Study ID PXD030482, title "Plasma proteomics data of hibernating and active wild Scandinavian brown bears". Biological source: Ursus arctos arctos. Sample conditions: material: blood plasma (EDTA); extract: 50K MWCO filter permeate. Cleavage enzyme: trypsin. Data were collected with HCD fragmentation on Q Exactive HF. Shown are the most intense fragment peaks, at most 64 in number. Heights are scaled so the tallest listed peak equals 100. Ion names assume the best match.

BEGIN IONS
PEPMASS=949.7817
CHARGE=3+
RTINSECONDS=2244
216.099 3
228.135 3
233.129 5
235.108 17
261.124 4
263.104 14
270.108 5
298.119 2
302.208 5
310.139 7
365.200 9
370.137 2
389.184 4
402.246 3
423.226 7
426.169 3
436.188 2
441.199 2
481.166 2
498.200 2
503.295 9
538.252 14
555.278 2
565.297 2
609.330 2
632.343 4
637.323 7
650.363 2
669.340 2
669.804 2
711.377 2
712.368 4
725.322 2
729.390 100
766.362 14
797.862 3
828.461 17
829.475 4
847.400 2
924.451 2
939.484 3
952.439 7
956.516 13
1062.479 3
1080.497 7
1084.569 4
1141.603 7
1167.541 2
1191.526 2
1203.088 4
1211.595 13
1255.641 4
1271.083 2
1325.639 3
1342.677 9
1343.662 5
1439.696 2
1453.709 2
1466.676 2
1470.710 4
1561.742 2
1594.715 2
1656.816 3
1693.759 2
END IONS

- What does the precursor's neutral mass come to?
  Subtract 1.00728 from the m/z and multiply the result by 3: 2846.323 Da.

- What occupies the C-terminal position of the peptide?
  R, that is, arginine.

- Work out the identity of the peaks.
  402.246: y3 +NIR
503.295: y4 +T
632.343: y5 +E
729.390: y6 +P
365.200: y6++
828.461: y7 +V
956.516: y8 +Q
1084.569: y9 +Q
1141.603: y10 +G
1255.641: y11 +N
1342.677: y12 +S
1656.816: y14 +WQ
1211.595: y21++
263.104: b2 +DF
426.169: b3 +Y
1062.479: b9
1191.526: b10 +E
711.377: y6-H2O
712.368: y6-NH3
939.484: y8-NH3
1325.639: y12-NH3
1453.709: y13-NH3
1203.088: y21-NH3++
235.108: a2
216.099: int. QS
228.135: int. QV
233.129: int. YP-CO
261.124: int. YP
310.139: int. PPD
423.226: int. PPDI
441.199: int. PDID
538.252: int. PPDID
555.278: int. PETNI
637.323: int. PPDIDV

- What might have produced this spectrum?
  DFYPPDIDVEWQSNGQQVPETNIR
ID confidence: 99%

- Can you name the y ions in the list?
  y3, y4, y5, y6, y7, y8, y9, y10, y11, y12, y14 and y21.

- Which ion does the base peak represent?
  The ion at m/z 729.390 is y6, corresponding to the last 6 residues (PETNIR), charge 1+.

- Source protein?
  Ig-like domain-containing protein (A0A452RR23, Ursus americanus), residues 271 to 294; the same sequence is also encoded elsewhere (other genes: 9).